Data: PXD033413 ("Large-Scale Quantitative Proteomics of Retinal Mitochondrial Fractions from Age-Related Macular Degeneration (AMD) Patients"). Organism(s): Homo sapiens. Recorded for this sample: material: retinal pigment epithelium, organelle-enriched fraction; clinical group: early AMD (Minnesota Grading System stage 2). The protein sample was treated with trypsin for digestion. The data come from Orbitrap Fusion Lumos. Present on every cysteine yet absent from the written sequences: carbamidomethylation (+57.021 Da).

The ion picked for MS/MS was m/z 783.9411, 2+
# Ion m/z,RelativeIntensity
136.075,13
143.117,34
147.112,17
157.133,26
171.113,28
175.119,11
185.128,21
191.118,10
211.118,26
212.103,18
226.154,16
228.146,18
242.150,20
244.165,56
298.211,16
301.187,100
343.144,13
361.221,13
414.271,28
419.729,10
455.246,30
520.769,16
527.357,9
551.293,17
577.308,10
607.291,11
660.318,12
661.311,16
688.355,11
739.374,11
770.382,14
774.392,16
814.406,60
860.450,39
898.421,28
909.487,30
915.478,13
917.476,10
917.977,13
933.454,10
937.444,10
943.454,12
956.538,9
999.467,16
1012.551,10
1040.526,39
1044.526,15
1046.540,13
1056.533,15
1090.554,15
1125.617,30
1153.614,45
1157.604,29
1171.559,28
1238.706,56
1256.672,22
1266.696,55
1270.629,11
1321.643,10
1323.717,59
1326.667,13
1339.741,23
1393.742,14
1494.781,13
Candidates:
#1 ARPTGGAGAVAMLIGPK [0.99]
Mods: none
Molecular formula: C68H119N21O19S
Calculated mass: 1565.8712 Da
Matched intensity: 53%
Bonds covered: 9 of 16
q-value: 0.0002
Source protein: Hydroxymethylglutaryl-CoA synthase, mitochondrial (HMGCS2, P54868)
Location: 205-221
Neutral mass: 1565.868 Da
Residues the ladder does not order: A1-R2, P3-A9
Ion assignments: 147.112 -> y1, 244.165 -> y2, 301.187 -> y3, 414.271 -> y4, 527.357 -> y5, 1339.741 -> y15, 228.146 -> b2, 739.374 -> b9, 419.729 -> b10++, 909.487 -> b11, 455.246 -> b11++, 1040.526 -> b12, 520.769 -> b12++, 1153.614 -> b13, 577.308 -> b13++, 1266.696 -> b14, 1323.717 -> b15, 226.154 -> y2-H2O, 211.118 -> b2-NH3, 1125.617 -> a13, 1238.706 -> a14, 143.117 -> int(AV-CO), 171.113 -> int(AV), 242.150 -> int(AVA)